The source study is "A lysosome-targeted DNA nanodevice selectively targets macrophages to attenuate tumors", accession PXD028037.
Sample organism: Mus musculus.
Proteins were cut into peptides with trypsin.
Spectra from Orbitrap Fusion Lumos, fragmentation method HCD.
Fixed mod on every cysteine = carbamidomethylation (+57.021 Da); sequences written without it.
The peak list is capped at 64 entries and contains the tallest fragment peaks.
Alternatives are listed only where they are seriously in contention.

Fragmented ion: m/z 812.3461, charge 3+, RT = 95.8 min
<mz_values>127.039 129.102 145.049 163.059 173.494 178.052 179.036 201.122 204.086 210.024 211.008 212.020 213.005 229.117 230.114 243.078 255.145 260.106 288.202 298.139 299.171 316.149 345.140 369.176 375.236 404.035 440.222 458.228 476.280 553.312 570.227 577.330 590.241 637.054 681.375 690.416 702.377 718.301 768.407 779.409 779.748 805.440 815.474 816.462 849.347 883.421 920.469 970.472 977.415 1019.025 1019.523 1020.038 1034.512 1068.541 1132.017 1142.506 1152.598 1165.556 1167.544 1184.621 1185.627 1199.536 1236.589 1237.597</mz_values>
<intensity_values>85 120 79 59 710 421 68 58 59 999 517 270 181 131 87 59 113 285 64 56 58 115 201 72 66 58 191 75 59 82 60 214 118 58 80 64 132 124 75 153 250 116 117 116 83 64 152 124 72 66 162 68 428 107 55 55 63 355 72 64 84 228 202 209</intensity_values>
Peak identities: b2-NH3 (243.078), y2 (255.145), b2 (260.106), y4 (440.222), y5 (553.312), b5 (590.241), y7 (681.375), b6 (718.301), y8 (768.407), b7 (849.347), y9 (883.421), y10 (970.472), b8 (977.415), y12 (1142.506), y13 (1199.536)
What it could be:
- MQAQMQMQMQGGDSDSGALGQHV	99%
Formula: C95H155N31O36S4
Mass error: +1.3 ppm
Share of listed intensity explained: 18%
Bond coverage: 14 of 22
Organism: Mus musculus
Precursor neutral mass: 2434.016 Da
Order not shown by the fragments: M1-Q2, A3-M5, M9-Q10, G12-D13, G17-A18, G20-Q21, H22-V23